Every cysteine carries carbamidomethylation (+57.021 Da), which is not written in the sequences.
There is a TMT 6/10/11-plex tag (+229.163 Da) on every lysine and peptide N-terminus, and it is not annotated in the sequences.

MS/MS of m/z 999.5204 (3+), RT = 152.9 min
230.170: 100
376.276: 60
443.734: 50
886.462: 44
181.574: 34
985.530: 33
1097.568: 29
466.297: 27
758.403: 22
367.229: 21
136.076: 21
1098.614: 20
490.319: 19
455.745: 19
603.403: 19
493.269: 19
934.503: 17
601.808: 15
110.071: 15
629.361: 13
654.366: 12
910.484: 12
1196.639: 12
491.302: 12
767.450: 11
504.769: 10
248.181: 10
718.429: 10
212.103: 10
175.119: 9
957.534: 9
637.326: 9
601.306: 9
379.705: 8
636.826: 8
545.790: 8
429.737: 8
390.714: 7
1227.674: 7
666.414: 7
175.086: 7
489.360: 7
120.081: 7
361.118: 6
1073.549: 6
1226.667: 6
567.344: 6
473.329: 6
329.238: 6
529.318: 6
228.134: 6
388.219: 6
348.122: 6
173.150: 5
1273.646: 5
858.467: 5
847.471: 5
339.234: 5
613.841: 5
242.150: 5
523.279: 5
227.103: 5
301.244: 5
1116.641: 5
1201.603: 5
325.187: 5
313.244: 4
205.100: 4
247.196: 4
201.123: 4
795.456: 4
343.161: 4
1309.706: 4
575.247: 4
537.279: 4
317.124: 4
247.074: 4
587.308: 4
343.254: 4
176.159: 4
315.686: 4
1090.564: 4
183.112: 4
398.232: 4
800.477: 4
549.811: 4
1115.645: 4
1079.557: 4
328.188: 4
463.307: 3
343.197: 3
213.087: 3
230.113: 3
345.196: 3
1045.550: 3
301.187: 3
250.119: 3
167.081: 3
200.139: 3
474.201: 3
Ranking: {"HVYEQVLQTMDNLVYSEDLNK": "99%"}
Molecular formula: C127[13C]8H212N30[15N]2O42S
Error: +0.9 ppm
Bonds covered: 16 of 20
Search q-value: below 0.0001
Source protein: Vacuolar protein sorting 13D (Vps13d, B1ART2)
Protein positions: 1541-1561
Species: Mus musculus
Neutral mass: 2995.539 Da
Order not fixed by the main ion series: T9-L13
Fragment assignments: y1 at 376.28, y2 at 490.32, y3 at 603.40, y4 at 718.43, y5 at 847.47, y6 at 934.50, y7 at 1097.57, y8 at 1196.64, b1 at 367.23, b2 at 466.30, b3 at 629.36, b4 at 758.40, b4++ at 379.71, b5 at 886.46, b5++ at 443.73, b6 at 985.53, b6++ at 493.27, b7 at 1098.61, b7++ at 549.81, b8 at 1226.67, b8++ at 613.84, y7-H2O at 1079.56, a1 at 339.23, a5 at 858.47, a6 at 957.53, internal QV-CO at 200.14, internal QT-H2O at 212.10, internal QV at 228.13, internal QT at 230.11, internal LQ at 242.15, internal MD at 247.07, internal LQT-H2O at 325.19, internal DNL at 343.16, internal LQT at 343.20, internal TMD at 348.12, internal MDN at 361.12, internal MDNL at 474.20, imm H at 110.07, imm Y at 136.08, intact tag at 230.17, b8 iso1 at 1227.67

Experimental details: The material is from Mus musculus. Recorded for this sample: strain: C57BL/6J background; material: hippocampus; time: postnatal day 20; extract: total proteome (phospho-enrichment flow-through), high-pH reversed-phase fraction; tmt mix: 5 control and 5 Ndr1/2 double knockout hippocampi; fraction: high-pH fraction 4. The peptides result from digestion with trypsin. The instrument in this experiment was Orbitrap Eclipse; ions were fragmented by HCD.